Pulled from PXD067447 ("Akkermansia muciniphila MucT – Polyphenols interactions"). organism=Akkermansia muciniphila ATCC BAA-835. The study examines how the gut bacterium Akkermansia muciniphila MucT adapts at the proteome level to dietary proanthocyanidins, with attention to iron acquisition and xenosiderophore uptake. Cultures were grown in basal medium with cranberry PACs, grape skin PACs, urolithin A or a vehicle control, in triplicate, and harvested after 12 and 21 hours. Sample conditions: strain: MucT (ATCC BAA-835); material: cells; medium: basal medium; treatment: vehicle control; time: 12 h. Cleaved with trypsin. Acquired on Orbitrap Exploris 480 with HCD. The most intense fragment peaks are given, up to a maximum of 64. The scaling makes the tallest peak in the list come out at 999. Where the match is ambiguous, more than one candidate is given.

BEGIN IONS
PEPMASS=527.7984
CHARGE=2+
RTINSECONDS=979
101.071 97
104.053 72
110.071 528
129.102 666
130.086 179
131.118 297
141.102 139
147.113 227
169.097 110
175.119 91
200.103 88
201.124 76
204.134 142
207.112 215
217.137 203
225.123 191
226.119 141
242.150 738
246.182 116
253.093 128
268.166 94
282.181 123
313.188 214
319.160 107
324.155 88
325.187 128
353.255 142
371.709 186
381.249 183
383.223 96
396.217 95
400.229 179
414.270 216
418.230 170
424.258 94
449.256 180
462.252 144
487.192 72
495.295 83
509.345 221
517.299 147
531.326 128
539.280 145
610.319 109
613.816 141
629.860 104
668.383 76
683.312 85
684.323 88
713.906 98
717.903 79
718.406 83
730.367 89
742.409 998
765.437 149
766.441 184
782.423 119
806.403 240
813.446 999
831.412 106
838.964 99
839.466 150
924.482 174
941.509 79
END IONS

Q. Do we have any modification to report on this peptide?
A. The answer is no.

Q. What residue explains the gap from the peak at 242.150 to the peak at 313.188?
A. It works out to 71.038, which fits alanine (A) (residue mass 71.037).

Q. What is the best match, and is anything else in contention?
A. IQAPQVVDGK
Certainty: very high

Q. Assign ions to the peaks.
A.
y1 147.113
y2 204.134
y3 319.160
y4 418.230
y5 517.299
y7 742.409
y7++ 371.709
y8 813.446
y9 941.509
b2 242.150
b3 313.188
y1-H2O 129.102
y1-NH3 130.086
y9-NH3 924.482
y9-H2O++ 462.252
b2-NH3 225.123
internal PQV 325.187
internal PQVV 424.258
internal PQVVD 539.280
imm Q 101.071